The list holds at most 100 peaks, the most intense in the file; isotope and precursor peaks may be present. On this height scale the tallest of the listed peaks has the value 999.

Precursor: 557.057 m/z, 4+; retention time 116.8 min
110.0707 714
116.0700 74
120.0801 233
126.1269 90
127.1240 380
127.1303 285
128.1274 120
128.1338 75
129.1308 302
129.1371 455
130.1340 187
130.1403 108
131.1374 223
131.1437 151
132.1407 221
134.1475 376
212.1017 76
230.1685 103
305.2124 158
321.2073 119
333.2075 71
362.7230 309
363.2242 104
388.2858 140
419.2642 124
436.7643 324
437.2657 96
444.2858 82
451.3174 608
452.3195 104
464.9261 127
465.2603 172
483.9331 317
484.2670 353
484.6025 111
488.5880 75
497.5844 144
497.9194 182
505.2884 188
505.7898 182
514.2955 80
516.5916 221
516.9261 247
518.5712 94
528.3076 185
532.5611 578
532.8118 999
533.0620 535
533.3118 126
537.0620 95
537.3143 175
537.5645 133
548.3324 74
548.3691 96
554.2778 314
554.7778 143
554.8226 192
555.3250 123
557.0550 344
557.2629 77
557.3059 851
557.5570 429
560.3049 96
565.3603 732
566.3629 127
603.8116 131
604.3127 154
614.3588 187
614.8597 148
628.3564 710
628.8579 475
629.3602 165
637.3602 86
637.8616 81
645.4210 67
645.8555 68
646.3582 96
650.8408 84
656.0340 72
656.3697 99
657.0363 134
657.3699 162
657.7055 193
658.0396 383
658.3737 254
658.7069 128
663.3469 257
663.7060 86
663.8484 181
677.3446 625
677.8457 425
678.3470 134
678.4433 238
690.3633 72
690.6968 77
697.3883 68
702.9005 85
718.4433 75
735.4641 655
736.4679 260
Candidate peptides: {"(+304.21)-RPPS(+79.97)IGDVFHGLNK(+304.21)": "very high, 98%"}
Monoisotopic mass: 2224.2015 Da
Share of listed intensity explained: 74%
Bond coverage: 8 of 13
Ions assigned: y1 451.32; y2 565.36; y3 678.44; y4 735.46; y5^2 436.76; y9^2 645.86; b7^2 554.28; b8^2 603.81; b9^2 677.34; b10^3 497.58; b11^3 516.59; y2-NH3 548.33; y4-NH3 718.44; b4-H3PO4^2 362.72; b5-H3PO4^2 419.26; b7-H3PO4^2 505.29; b8-H3PO4^2 554.82; b9-H3PO4^2 628.36; p-H3PO4^4 532.56; p^4 557.06; immonium H 110.07; immonium F 120.08; whole tag 305.21; reporter ion 126.13; reporter ion 127.12; reporter ion 127.13; reporter ion 128.13; reporter ion 128.13; reporter ion 129.13; reporter ion 129.14; reporter ion 130.13; reporter ion 130.14; reporter ion 131.14; reporter ion 131.14; reporter ion 132.14; reporter ion 134.15; b4-H3PO4^2 13C 363.22; y5^2 13C 437.27; y1 13C 452.32; b10^3 13C 497.92; b7-H3PO4^2 13C 505.79; b11^3 13C 516.93; p-H3PO4^4 13C 532.81; p-H3PO4^4 13C2 533.06; p-H3PO4^4 13C3 533.31; b7^2 13C 554.78; b8-H3PO4^2 13C 555.33; p^4 13C 557.31; p^4 13C2 557.56; y2 13C 566.36; b8^2 13C 604.31; b9-H3PO4^2 13C 628.86; b9-H3PO4^2 13C2 629.36; y9^2 13C 646.36; b9^2 13C 677.85; b9^2 13C2 678.35; y4 13C 736.47

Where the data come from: Recorded for this sample: fraction: 1. The protease here was trypsin. The fragments were produced by HCD.